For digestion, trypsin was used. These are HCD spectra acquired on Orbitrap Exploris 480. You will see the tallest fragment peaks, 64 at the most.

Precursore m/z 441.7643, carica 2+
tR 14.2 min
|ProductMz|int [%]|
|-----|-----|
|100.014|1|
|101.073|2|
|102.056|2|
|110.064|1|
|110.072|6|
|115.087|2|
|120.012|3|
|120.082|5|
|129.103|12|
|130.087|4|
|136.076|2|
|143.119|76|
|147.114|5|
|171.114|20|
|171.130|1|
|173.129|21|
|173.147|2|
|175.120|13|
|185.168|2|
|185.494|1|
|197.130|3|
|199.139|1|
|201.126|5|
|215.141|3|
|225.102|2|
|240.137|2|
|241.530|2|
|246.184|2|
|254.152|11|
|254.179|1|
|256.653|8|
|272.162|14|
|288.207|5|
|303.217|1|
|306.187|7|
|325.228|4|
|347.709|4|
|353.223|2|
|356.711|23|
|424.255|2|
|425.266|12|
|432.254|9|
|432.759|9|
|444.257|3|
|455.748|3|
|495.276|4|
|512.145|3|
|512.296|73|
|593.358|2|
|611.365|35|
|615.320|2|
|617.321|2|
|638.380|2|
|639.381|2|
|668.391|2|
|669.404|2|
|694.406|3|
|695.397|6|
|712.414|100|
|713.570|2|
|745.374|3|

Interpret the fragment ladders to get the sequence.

Converting the precursor at m/z 441.7643 (2+) to neutral mass gives 881.514 Da.

y ladder, starting at 19.018 for water plus a proton, read from the C-terminus:
y1 175.120: +156.102 = R
y2 288.207: +113.087 = L/I
y3 425.266: +137.059 = H
y4 512.296: +87.030 = S
y5 611.365: +99.069 = V
y6 712.414: +101.049 = T
MH+ minus the last y ion: 170.11 = a gap consistent with A + V, or G + L/I

b ladder from the N-terminus, baseline proton = 1.007:
b2 171.114: +170.107 = a gap consistent with A + V, or G + L/I
b3 272.162: +101.048 = T

Reading, N- to C-terminus: {170.107}TVSHLR (unresolved stretches are given as masses). Read L as L or I.

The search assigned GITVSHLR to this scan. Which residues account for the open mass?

GI accounts for the 170.107 gap (calc. 170.106).
Calculated mass 881.508 Da; observed 881.514 Da.

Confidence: very strong
Fragment ions:
  712.41 y6
  143.12 a2
  512.30 y4
  611.37 y5
  356.71 y6++
  173.13 int(TV-CO)
  171.11 b2
  272.16 b3
  175.12 y1
  425.27 y3
  254.15 b3-H2O
  432.76 parent-H2O++
  256.65 y4++
  306.19 y5++
  110.07 immonium H
  201.13 int(TV)
  288.21 y2
  347.71 y6-H2O++
  215.14 int(IT)
  197.13 int(IT-H2O)
  694.41 y6-H2O
  353.22 b4-H2O
  593.36 y5-H2O
  225.10 int(SH)